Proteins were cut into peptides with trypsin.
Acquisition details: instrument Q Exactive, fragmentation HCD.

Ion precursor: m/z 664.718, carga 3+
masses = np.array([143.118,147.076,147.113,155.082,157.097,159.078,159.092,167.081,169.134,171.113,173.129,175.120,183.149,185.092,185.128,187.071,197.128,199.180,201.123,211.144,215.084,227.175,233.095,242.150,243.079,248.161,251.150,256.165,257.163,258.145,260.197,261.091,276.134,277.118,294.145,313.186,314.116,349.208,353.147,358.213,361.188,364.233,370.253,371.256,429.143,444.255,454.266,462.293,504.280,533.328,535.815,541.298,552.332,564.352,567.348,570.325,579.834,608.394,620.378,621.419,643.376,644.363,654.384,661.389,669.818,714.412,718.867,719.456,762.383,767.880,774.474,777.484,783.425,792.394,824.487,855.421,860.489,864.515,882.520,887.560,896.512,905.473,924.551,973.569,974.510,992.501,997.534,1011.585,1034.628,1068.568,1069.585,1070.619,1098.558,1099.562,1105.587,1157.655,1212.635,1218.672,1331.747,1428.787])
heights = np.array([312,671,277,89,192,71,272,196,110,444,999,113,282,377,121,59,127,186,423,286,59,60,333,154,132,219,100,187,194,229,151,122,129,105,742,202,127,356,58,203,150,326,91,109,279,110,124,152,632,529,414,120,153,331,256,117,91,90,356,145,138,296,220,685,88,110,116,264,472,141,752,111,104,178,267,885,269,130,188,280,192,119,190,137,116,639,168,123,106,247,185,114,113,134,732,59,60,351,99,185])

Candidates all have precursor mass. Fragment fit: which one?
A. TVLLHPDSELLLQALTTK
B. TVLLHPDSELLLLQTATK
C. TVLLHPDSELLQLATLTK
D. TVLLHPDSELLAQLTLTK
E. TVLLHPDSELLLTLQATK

A

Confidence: almost certain
Peak annotations: 147.113 y1, 173.129 a2, 201.123 b2, 248.161 y2, 313.186 int. LQA, 349.208 y3, 364.233 int. LLH, 462.293 y4, 533.328 y5, 564.352 b5, 643.376 y6-H2O, 644.363 y6-NH3, 661.389 y6, 774.474 y7, 783.425 y14^2+, 887.560 y8, 896.512 y16^2+, 992.501 b9, 1105.587 b10, 1218.672 b11, 1331.747 b12, 1428.787 y13